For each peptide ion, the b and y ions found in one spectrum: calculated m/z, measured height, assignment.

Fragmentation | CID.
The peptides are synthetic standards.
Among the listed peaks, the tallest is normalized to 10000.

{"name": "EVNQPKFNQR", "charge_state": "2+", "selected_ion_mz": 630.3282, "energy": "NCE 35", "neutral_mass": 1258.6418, "mz_values": [303.178, 343.161, 395.222, 417.220, 471.220, 516.273, 564.289, 565.807, 692.384, 789.437, 843.436, 917.495, 1031.538, 1085.537], "intensity_values": [213, 213, 638, 1064, 319, 2766, 2021, 1915, 638, 10000, 213, 532, 532, 106], "ion": ["y2+", "b3+", "y6++", "y3+", "b4+", "y8++", "y4+", "y9++", "y5+", "y6+", "b7+", "y7+", "y8+", "b9+"]}

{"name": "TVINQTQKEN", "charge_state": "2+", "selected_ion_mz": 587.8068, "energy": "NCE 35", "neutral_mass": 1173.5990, "mz_values": [201.123, 262.103, 314.207, 390.198, 428.250, 431.207, 457.259, 487.749, 518.257, 521.780, 556.309, 619.305, 657.357, 747.363, 785.415, 861.406, 913.510, 974.490, 1042.553], "intensity_values": [1637, 545, 1637, 2363, 728, 182, 909, 6182, 1273, 10000, 1637, 1637, 545, 545, 1273, 4363, 1455, 2181, 4363], "ion": ["b2+", "y2+", "b3+", "y3+", "b4+", "y7++", "b8++", "y8++", "y4+", "b9++", "b5+", "y5+", "b6+", "y6+", "b7+", "y7+", "b8+", "y8+", "b9+"]}

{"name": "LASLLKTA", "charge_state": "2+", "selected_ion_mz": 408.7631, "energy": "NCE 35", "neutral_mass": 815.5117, "mz_values": [185.128, 191.103, 272.160, 316.703, 319.198, 364.239, 385.245, 432.282, 498.329, 545.366, 626.424, 632.398, 703.435, 727.471], "intensity_values": [3750, 1250, 750, 500, 1000, 500, 750, 2500, 1250, 1000, 1250, 10000, 750, 750], "ion": ["b2+", "y2+", "b3+", "y6++", "y3+", "b7++", "b4+", "y4+", "b5+", "y5+", "b6+", "y6+", "y7+", "b7+"]}

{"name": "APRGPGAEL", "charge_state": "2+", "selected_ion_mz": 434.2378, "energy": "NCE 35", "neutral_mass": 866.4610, "mz_values": [132.102, 169.097, 261.145, 268.651, 304.169, 325.198, 332.182, 368.690, 382.220, 398.719, 486.256, 536.294, 543.277, 607.331, 699.378, 736.374], "intensity_values": [500, 200, 700, 300, 1400, 400, 300, 10000, 300, 1700, 200, 1100, 300, 4500, 400, 3601], "ion": ["y1+", "b2+", "y2+", "b6++", "b7++", "b3+", "y3+", "b8++", "b4+", "y8++", "y5+", "b6+", "y6+", "b7+", "y7+", "b8+"]}

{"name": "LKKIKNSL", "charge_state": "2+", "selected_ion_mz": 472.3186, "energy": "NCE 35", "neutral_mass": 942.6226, "mz_values": [219.134, 242.186, 306.234, 333.177, 351.729, 363.255, 370.281, 406.771, 415.777, 461.272, 483.365, 574.356, 611.460, 702.451, 725.503, 812.535, 830.546], "intensity_values": [600, 2600, 200, 300, 600, 1500, 900, 2200, 7500, 1400, 900, 3000, 800, 10000, 400, 100, 300], "ion": ["y2+", "b2+", "b5++", "y3+", "y6++", "b6++", "b3+", "b7++", "y7++", "y4+", "b4+", "y5+", "b5+", "y6+", "b6+", "b7+", "y7+"]}

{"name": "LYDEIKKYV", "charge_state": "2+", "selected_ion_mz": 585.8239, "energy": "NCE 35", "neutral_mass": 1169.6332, "mz_values": [269.173, 277.155, 281.150, 381.705, 390.237, 392.182, 409.245, 445.753, 447.750, 521.224, 527.284, 529.282, 537.340, 634.308, 650.424, 762.403, 779.466, 890.498, 894.493, 1053.562, 1057.556], "intensity_values": [408, 2347, 2041, 10000, 306, 2142, 1837, 306, 3674, 1531, 8774, 4695, 2245, 1021, 2142, 612, 2347, 2959, 6528, 306, 408], "ion": ["y4++", "b2+", "y2+", "b6++", "y6++", "b3+", "y3+", "b7++", "y7++", "b4+", "b8++", "y8++", "y4+", "b5+", "y5+", "b6+", "y6+", "b7+", "y7+", "b8+", "y8+"]}

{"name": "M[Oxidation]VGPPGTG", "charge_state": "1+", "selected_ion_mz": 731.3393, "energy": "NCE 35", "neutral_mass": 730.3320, "mz_values": [331.161, 401.185, 428.214, 485.235, 498.238, 555.260, 584.304, 656.307], "intensity_values": [700, 200, 10000, 8599, 300, 1700, 300, 4299], "ion": ["y4+", "b4+", "y5+", "y6+", "b5+", "b6+", "y7+", "b7+"]}

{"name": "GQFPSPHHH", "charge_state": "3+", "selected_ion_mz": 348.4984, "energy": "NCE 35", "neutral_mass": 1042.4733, "mz_values": [156.077, 186.087, 307.643, 333.156, 356.170, 430.208, 444.709], "intensity_values": [200, 1300, 100, 500, 900, 10000, 100], "ion": ["y1+", "b2+", "y5++", "b3+", "y6++", "b4+", "b8++"]}

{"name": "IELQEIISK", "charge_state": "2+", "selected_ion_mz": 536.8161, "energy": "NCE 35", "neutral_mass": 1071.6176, "mz_values": [234.145, 243.134, 347.229, 356.218, 415.753, 460.313, 480.274, 484.277, 589.356, 613.319, 717.414, 726.403, 830.498, 839.487, 926.519, 959.541], "intensity_values": [800, 4600, 1100, 900, 1899, 700, 300, 400, 1500, 500, 3201, 700, 10000, 700, 600, 800], "ion": ["y2+", "b2+", "y3+", "b3+", "y7++", "y4+", "y8++", "b4+", "y5+", "b5+", "y6+", "b6+", "y7+", "b7+", "b8+", "y8+"]}

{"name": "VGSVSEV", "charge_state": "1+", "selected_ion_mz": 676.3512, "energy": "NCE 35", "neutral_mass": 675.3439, "mz_values": [244.129, 334.161, 343.198, 430.230, 433.229, 520.261, 559.272, 577.283], "intensity_values": [517, 1724, 2585, 2241, 862, 1207, 10000, 1552], "ion": ["b3+", "y3+", "b4+", "b5+", "y4+", "y5+", "b6+", "y6+"]}

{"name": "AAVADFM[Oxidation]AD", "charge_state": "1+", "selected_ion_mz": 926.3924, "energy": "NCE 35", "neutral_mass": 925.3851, "mz_values": [352.117, 428.214, 499.186, 575.282, 614.213, 685.250, 722.318, 784.318, 793.355], "intensity_values": [300, 300, 1500, 2400, 1100, 3401, 7202, 2400, 10000], "ion": ["y3+", "b5+", "y4+", "b6+", "y5+", "y6+", "b7+", "y7+", "b8+"]}

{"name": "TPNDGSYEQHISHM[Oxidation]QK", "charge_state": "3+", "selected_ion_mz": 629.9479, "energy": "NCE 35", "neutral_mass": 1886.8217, "mz_values": [199.108, 422.207, 428.178, 448.724, 485.199, 512.753, 559.266, 565.231, 572.231, 577.275, 621.773, 646.298, 658.806, 665.289, 702.322, 730.833, 733.818, 735.294, 759.382, 788.346, 807.336, 845.368, 864.337, 871.365, 893.894, 896.441, 992.396], "intensity_values": [536, 536, 893, 357, 179, 1071, 714, 1964, 179, 714, 1429, 2679, 1607, 179, 1429, 7319, 179, 179, 1429, 5179, 536, 10000, 536, 893, 1250, 536, 357], "ion": ["b2+", "y3+", "b4+", "y7++", "b5+", "y8++", "y4+", "b10++", "b6+", "y9++", "b11++", "y5+", "y10++", "b12++", "y11++", "y12++", "b13++", "b7+", "y6+", "y13++", "b14++", "y14++", "b8+", "b15++", "y15++", "y7+", "b9+"]}